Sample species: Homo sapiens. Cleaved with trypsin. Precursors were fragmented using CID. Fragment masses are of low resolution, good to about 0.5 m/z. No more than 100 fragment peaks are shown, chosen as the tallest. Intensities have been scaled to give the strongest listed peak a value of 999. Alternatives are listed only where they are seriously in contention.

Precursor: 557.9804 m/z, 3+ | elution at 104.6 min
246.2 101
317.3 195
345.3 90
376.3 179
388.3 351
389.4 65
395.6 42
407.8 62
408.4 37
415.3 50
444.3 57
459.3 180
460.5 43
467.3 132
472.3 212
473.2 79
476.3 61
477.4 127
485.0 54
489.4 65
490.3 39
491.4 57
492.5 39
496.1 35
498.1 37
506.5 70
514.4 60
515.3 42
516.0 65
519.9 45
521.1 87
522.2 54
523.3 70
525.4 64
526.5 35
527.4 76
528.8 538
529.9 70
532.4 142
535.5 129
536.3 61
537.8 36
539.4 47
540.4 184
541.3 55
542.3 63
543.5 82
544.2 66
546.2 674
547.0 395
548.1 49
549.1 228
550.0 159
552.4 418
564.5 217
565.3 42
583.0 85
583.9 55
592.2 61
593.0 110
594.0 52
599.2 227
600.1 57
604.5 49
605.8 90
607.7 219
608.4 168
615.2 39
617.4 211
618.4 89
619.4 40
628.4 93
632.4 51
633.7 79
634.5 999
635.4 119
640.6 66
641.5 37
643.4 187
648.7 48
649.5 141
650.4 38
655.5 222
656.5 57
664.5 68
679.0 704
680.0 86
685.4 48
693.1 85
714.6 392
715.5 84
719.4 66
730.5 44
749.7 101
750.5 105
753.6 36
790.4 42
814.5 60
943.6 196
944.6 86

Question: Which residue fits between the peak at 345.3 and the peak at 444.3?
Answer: The match is valine (V): gap 99.0, residue mass 99.1.

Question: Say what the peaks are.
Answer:
345.3  y3 +GLR
444.3  y4 +V
632.4  y6 +ST
317.3  b1 +[+229.1629]-S
388.3  b2 +A
535.5  b3 +F
790.4  b6 +LAA
521.1  b8^2 +YS
564.5  b9^2 +S
693.1  b12^2 +TVG
749.7  b13^2 +L
655.5  b11-H2O^2
477.4  y9^2 or b7^2
552.4  p-H2O^3
389.4  b2+i

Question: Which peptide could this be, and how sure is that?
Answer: [+229.1629]-SAFLAAYSSTVGLR
Estimated probability: 98%
Could also be: none

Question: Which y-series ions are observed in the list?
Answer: y3, y4 and y6.